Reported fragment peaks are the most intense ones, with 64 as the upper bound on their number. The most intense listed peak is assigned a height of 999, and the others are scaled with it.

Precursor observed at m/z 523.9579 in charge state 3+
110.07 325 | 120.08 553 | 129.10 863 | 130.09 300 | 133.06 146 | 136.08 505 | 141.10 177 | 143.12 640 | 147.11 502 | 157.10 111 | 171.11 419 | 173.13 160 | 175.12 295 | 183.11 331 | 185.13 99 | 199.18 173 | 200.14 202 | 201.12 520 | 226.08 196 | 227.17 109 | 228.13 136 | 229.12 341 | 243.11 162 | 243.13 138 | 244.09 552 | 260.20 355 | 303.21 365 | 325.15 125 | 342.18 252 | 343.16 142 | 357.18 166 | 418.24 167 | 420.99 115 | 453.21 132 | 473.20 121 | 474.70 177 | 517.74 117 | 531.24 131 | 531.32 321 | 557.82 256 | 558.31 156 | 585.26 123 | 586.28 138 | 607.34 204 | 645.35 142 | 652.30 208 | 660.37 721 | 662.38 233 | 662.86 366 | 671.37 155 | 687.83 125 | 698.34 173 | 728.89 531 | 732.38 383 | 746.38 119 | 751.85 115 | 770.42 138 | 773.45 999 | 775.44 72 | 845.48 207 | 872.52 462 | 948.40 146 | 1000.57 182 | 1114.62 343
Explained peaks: {"y1": 147.11, "y2": 303.21, "y3": 418.24, "y4": 531.32, "y5": 660.37, "y6": 773.45, "y7": 872.52, "y8": 1000.57, "y9": 1114.62, "y9^2": 557.82, "y10^2": 607.34, "y11^2": 671.37, "y12^2": 728.89, "b2": 229.12, "b3": 357.18, "b6": 698.34, "y1-H2O": 129.10, "y1-NH3": 130.09, "y11-H2O^2": 662.38, "y11-NH3^2": 662.86, "a2": 201.12, "QV-CO internal": 200.14, "QV internal": 228.13, "NQ internal": 243.11, "LE internal": 243.13, "DQ internal": 244.09, "QVN internal": 342.18, "DQV internal": 343.16}
Possible sequences:
1. IDQVNQVLELDRK	very strong, 99%
Elemental formula: C67H116N20O23
Mass error: -0.2 ppm
Bond coverage: 12 of 12
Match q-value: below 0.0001
Organism: Nasonia vitripennis
Precursor neutral mass: 1568.852 Da

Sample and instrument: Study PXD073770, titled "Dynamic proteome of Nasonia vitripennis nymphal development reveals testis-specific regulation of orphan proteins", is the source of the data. This one is from Nasonia vitripennis. The proteins had been digested by trypsin. The instrument was Q Exactive HF.